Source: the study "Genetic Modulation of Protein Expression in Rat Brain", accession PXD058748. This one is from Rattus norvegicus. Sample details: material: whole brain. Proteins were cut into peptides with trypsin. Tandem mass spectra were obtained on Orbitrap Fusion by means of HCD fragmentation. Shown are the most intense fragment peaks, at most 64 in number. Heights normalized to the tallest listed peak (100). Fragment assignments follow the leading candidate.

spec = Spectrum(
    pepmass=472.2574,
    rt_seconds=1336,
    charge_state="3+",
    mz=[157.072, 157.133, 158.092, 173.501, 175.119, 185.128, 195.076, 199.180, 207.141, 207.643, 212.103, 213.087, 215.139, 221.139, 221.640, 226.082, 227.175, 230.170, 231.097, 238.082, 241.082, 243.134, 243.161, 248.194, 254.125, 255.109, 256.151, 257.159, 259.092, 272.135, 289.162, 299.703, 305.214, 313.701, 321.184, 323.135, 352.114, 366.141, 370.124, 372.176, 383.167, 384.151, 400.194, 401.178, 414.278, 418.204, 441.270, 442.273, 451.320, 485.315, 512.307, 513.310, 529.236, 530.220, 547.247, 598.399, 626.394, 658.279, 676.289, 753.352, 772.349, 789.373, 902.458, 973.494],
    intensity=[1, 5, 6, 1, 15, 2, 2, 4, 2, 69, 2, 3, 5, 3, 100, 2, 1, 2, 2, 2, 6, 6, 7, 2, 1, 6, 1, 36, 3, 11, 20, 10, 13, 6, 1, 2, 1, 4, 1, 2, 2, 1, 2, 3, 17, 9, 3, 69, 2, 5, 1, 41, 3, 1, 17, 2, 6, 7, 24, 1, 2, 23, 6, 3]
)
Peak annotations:
175.119 y1
289.162 y2
418.204 y3
547.247 y4
676.289 y5
789.373 y6
902.458 y7
973.494 y8
442.273 b1
221.640 b1 2+
513.310 b2
257.159 b2 2+
626.394 b3
313.701 b3 2+
158.092 y1-NH3
272.135 y2-NH3
400.194 y3-H2O
401.178 y3-NH3
529.236 y4-H2O
530.220 y4-NH3
658.279 y5-H2O
772.349 y6-NH3
414.278 a1
485.315 a2
598.399 a3
157.133 int AL-CO
185.128 int AL
199.180 int LL-CO
215.139 int LE-CO
227.175 int LL
231.097 int EE-CO
241.082 int EE-H2O
243.134 int LE
259.092 int EE
372.176 int LEE
305.214 whole tag
First choice: [TMTpro]-HALLEEENR (99%)
Modifications: a TMTpro tag on the N-terminus; Elemental formula: C54[13C]7H100N16[15N]2O20; Theoretical neutral mass: 1413.7537 Da; Intensity explained: 78%; Bond coverage: 8 of 8; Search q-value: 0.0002; Protein: Plexin-B2 (Plxnb2, A6K7K6); Location: 1582-1590; Order not fixed by the main ion series: none